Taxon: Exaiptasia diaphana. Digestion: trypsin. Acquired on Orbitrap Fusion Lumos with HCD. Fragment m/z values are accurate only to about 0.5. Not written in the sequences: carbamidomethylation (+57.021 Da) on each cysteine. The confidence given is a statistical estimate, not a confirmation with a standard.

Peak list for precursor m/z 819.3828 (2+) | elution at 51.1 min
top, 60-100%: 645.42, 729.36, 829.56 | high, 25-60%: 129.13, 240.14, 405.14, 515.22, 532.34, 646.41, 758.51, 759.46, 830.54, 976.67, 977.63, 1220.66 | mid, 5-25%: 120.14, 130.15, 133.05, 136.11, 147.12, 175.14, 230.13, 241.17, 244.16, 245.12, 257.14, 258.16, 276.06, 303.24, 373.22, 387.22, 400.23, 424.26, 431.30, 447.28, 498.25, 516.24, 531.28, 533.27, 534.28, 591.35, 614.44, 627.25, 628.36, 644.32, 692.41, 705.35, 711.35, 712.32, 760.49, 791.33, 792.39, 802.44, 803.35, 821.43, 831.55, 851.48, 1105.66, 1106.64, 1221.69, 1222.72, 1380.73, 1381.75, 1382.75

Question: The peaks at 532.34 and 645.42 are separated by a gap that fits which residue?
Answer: The observed gap, 113.08, agrees with the residue mass of leucine or isoleucine (L/I), 113.08.

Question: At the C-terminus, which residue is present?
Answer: Arginine [R].

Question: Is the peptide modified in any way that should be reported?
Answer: No, none to report.

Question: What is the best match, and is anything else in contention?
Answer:
1) EQCDEFAILTQQR | 99%

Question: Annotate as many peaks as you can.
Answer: 645.42 y5, 829.56 y7, 758.51 y6, 976.67 y8, 532.34 y4, 830.54 y7 M+1, 646.41 y5 M+1, 977.63 y8 M+1, 759.46 y6 M+1, 515.22 b4-H2O, 240.14 b2-H2O, 1220.66 y10, 1105.66 y9, 400.23 b3-H2O, 1380.73 y11, 431.30 y3, 644.32 b5-H2O, 175.14 y1, 258.16 b2, 1381.75 y11 M+1, 1221.69 y10 M+1, 303.24 y2, 120.14 F immonium, 791.33 b6-H2O, 230.13 a2

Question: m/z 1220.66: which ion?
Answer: What appears at m/z 1220.66 is y10, namely the last 10 residues (DEFAILTQQR), charge 1+.

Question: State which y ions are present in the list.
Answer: y1, y2, y3, y4, y5, y6, y7, y8, y9, y10 and y11.